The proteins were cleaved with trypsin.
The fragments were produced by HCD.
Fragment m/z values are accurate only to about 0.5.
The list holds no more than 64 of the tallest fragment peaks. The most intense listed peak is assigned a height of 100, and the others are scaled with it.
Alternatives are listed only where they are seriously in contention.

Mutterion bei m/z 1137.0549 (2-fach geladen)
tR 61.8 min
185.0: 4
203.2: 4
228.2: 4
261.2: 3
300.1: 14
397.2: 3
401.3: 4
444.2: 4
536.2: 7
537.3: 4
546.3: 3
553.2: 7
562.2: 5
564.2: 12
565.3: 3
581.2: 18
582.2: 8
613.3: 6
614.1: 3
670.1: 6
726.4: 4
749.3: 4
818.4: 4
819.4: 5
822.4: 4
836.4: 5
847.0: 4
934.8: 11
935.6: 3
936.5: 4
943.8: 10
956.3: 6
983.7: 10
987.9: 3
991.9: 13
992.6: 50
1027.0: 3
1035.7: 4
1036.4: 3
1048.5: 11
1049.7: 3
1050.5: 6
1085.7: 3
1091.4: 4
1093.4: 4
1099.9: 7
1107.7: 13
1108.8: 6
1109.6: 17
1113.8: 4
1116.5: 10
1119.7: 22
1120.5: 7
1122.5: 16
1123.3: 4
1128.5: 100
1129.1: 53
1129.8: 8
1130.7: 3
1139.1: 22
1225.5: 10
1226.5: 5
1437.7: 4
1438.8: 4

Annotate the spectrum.
ion	m/z
y5	562.2
y7	822.4
y9	1048.5
y12	1437.7
y15++	847.0
y17++	943.8
b1	185.0
b2	300.1
b4	444.2
b5	581.2
b7	749.3
b8	836.4
b11	1225.5
b17++	991.9
b5-NH3	564.2
b8-H2O	818.4
b8-NH3	819.4
a5	553.2
b16++ or y17-H2O++	934.8
precursor-H2O++	1128.5
b5-NH3 iso1	565.3
b5 iso1	582.2
y9 iso1	1049.7
b11 iso1	1226.5
y12 iso1	1438.8

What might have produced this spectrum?
[+27.9949]-RDSGHPASPYEIIFLRDSQG
ID confidence: 0.85

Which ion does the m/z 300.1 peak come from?
m/z 300.1 is identified as b2, representing the first 2 residues (RD), charge 1+.

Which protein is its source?
Major seminal plasma glycoprotein PSP-I (P35495), residues 114 to 133 (shared; other genes: 2).